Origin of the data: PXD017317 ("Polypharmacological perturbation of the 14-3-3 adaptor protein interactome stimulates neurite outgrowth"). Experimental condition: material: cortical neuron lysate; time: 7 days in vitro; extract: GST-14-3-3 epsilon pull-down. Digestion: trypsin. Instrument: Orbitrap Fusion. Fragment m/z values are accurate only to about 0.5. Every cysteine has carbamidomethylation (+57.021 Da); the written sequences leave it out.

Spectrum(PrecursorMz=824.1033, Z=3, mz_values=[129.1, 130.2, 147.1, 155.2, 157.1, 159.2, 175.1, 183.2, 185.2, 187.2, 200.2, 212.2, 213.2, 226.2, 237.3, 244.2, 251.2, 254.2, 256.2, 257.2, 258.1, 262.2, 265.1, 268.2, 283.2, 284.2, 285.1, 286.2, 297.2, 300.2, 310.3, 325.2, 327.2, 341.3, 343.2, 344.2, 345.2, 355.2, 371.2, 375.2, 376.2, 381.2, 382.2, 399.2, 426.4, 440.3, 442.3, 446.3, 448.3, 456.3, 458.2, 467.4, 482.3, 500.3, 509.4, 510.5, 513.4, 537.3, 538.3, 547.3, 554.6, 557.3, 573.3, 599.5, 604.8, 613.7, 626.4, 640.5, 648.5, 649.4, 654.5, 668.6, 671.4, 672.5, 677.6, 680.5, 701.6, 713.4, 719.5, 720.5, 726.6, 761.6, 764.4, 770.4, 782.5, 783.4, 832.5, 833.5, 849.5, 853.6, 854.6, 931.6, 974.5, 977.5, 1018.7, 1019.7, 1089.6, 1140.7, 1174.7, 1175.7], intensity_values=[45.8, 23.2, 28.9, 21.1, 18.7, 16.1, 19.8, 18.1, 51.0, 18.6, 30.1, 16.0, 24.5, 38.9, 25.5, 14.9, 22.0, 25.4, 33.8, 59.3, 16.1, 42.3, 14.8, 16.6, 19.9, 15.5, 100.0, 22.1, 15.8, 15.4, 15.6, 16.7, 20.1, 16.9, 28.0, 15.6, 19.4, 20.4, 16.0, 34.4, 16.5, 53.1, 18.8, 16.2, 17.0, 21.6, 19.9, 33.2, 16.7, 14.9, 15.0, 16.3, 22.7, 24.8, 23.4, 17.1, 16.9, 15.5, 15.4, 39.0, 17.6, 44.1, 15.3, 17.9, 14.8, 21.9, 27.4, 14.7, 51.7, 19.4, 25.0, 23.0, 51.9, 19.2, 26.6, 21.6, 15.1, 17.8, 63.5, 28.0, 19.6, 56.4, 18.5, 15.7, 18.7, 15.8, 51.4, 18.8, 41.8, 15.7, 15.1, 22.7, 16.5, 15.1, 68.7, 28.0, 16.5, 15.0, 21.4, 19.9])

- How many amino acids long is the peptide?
  Residue count: 25.

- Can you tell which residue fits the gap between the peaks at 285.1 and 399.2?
  gap=114.1; residue=asparagine (N); residue mass=114.0

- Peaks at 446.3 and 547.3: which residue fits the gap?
  Gap: 101.0 | Match: threonine (T) | Residue mass: 101.0

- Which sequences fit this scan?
  HFNTGPKPSSTAAGVSVIATTALDK
Reliability: 0.99

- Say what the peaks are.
  285.1: b2
1018.7: y10
719.5: y7
257.2: a2
761.6: b16-H2O 2+
381.2: b3-H2O
648.5: y6
832.5: y8
129.1: y1-H2O
557.3: b5
262.2: y2
547.3: y5
375.2: y3
446.3: y4
200.2: b3 2+
147.1: y1
720.5: y7 13C
1019.7: y10 13C
626.4: a6
677.6: b14 2+
500.3: b4
482.3: b4-H2O
931.6: y9
440.3: b8 2+
1174.7: y12
1175.7: y12 13C
649.4: y6 13C
833.5: y8 13C
782.5: b7
764.4: b7-H2O
399.2: b3
371.2: a3
770.4: b16 2+
244.2: y2-H2O

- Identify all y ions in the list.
  y1, y2, y3, y4, y5, y6, y7, y8, y9, y10 and y12.

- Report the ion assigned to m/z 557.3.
  The annotation at m/z 557.3 is b5, which stands for the first 5 residues (HFNTG), charge 1+.